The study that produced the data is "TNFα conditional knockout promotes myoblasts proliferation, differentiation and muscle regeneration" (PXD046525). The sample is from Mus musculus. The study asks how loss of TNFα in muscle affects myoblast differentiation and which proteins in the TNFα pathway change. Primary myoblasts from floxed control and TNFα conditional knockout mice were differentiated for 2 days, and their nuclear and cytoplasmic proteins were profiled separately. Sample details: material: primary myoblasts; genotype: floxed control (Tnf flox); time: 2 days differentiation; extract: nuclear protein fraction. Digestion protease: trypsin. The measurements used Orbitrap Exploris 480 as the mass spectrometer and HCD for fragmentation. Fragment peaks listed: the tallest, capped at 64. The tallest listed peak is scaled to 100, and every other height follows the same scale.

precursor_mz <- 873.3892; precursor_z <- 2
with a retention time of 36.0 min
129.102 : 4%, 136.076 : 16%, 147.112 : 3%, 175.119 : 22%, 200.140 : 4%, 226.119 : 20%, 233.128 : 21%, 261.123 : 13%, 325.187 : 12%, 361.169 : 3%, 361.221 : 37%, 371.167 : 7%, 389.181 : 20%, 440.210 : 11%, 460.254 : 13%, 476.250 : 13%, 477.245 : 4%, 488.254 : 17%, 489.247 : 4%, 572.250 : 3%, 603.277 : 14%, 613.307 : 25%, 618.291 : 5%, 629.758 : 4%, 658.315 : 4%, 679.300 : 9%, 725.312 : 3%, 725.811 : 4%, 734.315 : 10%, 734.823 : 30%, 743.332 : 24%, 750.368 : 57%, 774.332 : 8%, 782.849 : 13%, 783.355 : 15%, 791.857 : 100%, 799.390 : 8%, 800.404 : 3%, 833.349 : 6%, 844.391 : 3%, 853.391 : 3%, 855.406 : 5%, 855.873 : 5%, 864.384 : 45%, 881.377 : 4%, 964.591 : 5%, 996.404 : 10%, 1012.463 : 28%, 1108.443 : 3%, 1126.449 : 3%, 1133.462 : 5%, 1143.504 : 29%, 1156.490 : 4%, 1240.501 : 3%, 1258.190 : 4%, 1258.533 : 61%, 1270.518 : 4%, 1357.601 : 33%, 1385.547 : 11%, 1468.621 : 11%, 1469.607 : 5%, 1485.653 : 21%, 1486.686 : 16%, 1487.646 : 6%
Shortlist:
  YPQVDMFDHHDSVR | confident, 99%
Mods: none
Monoisotopic mass: 1744.7628 Da
Precursor error: +0.6 ppm
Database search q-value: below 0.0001
Source protein: AHNAK nucleoprotein 2 (Ahnak2, A0A7N9VR94)
Residues: 2523-2536
Organism: Mus musculus
Measured neutral mass: 1744.764 Da
Matched peaks: 175.12 y1+; 361.22 y3+; 476.25 y4+; 613.31 y5+; 750.37 y6+; 1012.46 y8+; 1143.50 y9+; 572.25 y9++; 1258.53 y10+; 629.76 y10++; 1357.60 y11+; 679.30 y11++; 1485.65 y12+; 743.33 y12++; 791.86 y13++; 261.12 b2+; 389.18 b3+; 488.25 b4+; 603.28 b5+; 734.32 b6+; 881.38 b7+; 996.40 b8+; 1133.46 b9+; 1270.52 b10+; 1385.55 b11+; 1240.50 y10-H2O+; 1468.62 y12-NH3+; 734.82 y12-NH3++; 782.85 y13-H2O++; 783.36 y13-NH3++; 371.17 b3-H2O+; 233.13 a2+; 460.25 a4+; 853.39 a7+; 864.38 prec-H2O++; 226.12 int PQ; 325.19 int PQV; 440.21 int PQVD; 136.08 immonium Y